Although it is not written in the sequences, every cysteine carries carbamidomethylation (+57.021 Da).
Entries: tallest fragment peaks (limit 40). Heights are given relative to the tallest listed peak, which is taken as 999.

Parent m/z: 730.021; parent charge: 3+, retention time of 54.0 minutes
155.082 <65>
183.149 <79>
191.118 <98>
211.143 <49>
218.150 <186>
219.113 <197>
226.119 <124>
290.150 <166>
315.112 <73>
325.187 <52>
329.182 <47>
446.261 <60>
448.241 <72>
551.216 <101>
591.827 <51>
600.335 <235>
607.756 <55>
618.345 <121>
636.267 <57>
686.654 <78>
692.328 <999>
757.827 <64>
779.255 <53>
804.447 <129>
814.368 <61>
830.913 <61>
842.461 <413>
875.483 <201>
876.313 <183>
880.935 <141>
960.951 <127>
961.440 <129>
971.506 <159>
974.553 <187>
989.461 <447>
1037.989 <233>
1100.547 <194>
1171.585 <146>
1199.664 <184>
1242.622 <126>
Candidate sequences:
- IPGCTYCHPQVASVGLTEAK	0.99
Modified residues: only the fixed ones
Calculated monoisotopic mass: 2187.0453 Da
Cleavages seen: 12 of 19
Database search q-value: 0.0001
Order taken from the database: T5-H8, P9-Q10, S13-V14, T17-E18, A19-K20
Explained peaks: y2 = 218.150; y4 = 448.241; y6 = 618.345; y8 = 804.447; y9 = 875.483; y10 = 974.553; y12 = 1199.664; y12++ = 600.335; y16++ = 880.935; y17++ = 960.951; y18++ = 989.461; y19++ = 1037.989; y19+++ = 692.328; b2 = 211.143; b10++ = 607.756; b15++ = 814.368; y3-H2O = 329.182; y12-NH3++ = 591.827; a2 = 183.149; int. PG = 155.082; int. PQ = 226.119; int. PGC = 315.112; int. PQV = 325.187

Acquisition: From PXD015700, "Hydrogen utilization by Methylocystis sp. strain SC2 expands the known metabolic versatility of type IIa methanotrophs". The sample originates from Methylocystis hydrogenophila. Conditions of this sample: strain: SC2; material: cells. Protease used: trypsin. Measurements were performed with Q Exactive as the instrument.